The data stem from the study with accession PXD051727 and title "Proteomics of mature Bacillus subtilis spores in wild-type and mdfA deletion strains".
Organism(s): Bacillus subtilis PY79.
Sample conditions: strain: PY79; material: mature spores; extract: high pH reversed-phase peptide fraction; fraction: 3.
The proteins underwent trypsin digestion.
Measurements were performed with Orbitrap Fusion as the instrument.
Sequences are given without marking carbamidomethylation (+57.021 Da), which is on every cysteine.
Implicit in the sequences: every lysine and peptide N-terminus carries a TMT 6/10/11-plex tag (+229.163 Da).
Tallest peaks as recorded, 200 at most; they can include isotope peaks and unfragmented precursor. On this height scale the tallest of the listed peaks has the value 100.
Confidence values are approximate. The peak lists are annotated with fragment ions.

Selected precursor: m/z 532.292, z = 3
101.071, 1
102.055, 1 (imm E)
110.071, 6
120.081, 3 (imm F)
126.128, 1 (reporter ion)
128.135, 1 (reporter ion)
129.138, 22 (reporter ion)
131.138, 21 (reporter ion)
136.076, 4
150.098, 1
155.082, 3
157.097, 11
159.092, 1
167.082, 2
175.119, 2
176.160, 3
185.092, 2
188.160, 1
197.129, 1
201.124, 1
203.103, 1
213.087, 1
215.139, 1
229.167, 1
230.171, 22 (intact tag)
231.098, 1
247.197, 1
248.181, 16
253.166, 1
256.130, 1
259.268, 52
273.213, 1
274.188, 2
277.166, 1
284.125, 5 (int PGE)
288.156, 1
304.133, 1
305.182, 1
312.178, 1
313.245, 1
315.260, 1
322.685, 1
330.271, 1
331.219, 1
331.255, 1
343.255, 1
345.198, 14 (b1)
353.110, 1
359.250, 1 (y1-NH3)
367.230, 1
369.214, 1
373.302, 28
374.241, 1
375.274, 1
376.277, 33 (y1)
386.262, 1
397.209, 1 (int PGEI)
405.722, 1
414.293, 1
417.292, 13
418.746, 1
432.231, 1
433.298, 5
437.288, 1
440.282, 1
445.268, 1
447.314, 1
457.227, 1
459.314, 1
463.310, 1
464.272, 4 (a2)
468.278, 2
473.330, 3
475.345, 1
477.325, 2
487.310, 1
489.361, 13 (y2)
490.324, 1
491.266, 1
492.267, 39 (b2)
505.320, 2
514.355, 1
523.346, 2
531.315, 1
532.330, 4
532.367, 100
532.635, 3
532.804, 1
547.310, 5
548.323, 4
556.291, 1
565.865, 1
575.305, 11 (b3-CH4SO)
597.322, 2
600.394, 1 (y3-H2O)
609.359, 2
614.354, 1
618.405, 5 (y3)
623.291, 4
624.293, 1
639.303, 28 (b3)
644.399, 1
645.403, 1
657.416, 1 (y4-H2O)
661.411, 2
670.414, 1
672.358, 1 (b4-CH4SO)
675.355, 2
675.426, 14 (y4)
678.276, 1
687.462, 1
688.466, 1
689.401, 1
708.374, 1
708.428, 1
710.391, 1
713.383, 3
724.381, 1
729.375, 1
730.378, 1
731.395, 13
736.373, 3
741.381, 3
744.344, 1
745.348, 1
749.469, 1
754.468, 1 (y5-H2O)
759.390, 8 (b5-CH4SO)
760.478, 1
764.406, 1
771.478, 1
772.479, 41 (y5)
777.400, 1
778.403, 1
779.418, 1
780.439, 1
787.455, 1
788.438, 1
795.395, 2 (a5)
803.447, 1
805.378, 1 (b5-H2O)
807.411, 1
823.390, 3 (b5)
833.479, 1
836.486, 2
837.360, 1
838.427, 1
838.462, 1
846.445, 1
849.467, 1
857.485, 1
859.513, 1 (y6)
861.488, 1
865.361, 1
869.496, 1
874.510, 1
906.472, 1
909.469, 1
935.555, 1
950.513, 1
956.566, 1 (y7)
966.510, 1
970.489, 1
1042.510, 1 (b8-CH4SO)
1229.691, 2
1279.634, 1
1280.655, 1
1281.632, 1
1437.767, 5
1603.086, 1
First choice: N[+0.9840]FM[+15.9949]PSPGEIK, probability 99%
Modified residues: deamidation on N1 and oxidation on M3
Molecular formula: C66[13C]8H117N13[15N]2O21S
Cleavages seen: 9 of 9
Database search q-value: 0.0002
Protein's organism: Bacillus subtilis
Order taken from the database: none